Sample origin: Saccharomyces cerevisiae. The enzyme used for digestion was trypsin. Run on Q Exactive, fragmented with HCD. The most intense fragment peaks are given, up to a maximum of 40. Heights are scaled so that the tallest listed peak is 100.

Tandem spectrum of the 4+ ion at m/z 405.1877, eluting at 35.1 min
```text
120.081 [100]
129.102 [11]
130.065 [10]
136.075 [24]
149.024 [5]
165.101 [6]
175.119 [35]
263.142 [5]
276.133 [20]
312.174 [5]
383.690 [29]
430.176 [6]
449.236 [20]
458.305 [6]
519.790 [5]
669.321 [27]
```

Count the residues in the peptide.
It contains 12 residues.

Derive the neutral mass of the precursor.
It comes to 1616.722 Da, via (m/z − 1.00728) × 4.

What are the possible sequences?
FQWENFPGYHHR
Conf.: very high

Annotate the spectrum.
120.081 imm F
136.075 imm Y
175.119 y1
276.133 b2
312.174 y2
383.690 y6 2+
449.236 y3
669.321 y5

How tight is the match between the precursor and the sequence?
With a calculated m/z of 405.1891, the error comes to -3.5 ppm.

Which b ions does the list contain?
b2.

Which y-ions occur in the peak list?
y1, y2, y3, y5 and y6.